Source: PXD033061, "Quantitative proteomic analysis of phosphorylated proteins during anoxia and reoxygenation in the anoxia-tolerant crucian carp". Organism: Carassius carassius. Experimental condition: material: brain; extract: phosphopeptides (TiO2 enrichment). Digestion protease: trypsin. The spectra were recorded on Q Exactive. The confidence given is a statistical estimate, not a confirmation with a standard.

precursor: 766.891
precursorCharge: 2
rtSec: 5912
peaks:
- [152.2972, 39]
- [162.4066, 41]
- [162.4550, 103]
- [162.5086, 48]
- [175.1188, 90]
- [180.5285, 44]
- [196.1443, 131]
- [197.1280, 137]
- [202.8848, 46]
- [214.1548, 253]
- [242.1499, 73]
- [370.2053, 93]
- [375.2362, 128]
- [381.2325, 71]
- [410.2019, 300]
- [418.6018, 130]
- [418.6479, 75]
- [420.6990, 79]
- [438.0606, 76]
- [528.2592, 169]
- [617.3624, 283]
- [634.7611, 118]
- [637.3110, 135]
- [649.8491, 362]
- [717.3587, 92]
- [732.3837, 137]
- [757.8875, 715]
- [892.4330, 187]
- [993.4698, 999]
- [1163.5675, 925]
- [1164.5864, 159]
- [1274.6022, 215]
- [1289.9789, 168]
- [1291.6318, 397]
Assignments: y1 +R = 175.1188, y3 +SL = 375.2362, y5 +LE = 617.3624, y6 +D = 732.3837, y7 +C(cam) = 892.4330, y8 +T = 993.4698, y10 +GL = 1163.5675, y11 +Q = 1291.6318, b2 +QI = 242.1499, b3 +Q = 370.2053, y11-NH3 = 1274.6022, y11-H2O++ = 637.3110, b4-NH3 = 410.2019, a2 = 214.1548, parent-H2O++ = 757.8875
Best hit: QIQGLTC(cam)DLESLR
Reliability: 0.99
Modified residues: carbamidomethylation on C7
Chemical formula: C63H109N19O23S
Calculated monoisotopic mass: 1531.7664 Da
Intensity explained: 70%
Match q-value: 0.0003
Neutral mass: 1531.767 Da